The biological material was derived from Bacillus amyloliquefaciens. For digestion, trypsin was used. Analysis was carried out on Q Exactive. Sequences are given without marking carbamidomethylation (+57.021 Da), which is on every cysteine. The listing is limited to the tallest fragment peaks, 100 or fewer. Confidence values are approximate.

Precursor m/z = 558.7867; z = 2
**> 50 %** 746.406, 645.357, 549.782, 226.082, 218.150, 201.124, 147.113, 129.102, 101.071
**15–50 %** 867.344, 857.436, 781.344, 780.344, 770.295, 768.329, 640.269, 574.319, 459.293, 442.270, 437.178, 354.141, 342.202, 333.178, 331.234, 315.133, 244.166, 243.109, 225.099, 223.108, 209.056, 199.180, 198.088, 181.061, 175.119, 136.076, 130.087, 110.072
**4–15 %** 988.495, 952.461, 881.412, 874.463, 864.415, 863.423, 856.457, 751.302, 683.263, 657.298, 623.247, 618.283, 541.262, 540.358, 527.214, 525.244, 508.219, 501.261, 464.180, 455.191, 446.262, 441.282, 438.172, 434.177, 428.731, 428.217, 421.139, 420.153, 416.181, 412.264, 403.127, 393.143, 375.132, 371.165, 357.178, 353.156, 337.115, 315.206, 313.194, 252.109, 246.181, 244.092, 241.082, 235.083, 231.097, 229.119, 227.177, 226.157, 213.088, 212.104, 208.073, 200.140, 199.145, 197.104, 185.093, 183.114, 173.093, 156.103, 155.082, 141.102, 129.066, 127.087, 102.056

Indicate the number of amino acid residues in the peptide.
10 residues.

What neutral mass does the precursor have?
A neutral mass of 1115.559 Da follows from (m/z − 1.00728) × 2.

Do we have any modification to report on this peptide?
No, none to report.

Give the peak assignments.
y1 +K (147.113), y2 +A (218.150), y3 +L (331.234), y4 +Q (459.293), y5 +D (574.319), y6 +A (645.357), y7 +T (746.406), y8 +Q (874.463), b2 +QN (243.109), b3 +Q (371.165), y1-H2O (129.102), y1-NH3 (130.087), y2-H2O (200.140), y2-NH3 (201.124), y4-H2O (441.282), y4-NH3 (442.270), y8-H2O (856.457), y8-NH3 (857.436), y8-H2O 2+ (428.731), b2-H2O (225.099), b2-NH3 (226.082), b3-H2O (353.156), b3-NH3 (354.141), b4-NH3 (455.191), b5-H2O (525.244), b6-H2O (640.269), b7-H2O (768.329), b8-H2O (881.412), a1 (101.071), precursor-H2O 2+ (549.782), internal TA-H2O (155.082), internal TA (173.093), internal DQ (244.092), internal DQL (357.178), internal QTAD (416.181), internal ADQL (428.217)

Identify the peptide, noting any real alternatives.
QNQTADQLAK
Est. probability: 99%

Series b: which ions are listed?
b2 and b3.

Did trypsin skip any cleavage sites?
Zero.

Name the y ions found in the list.
y1, y2, y3, y4, y5, y6, y7 and y8.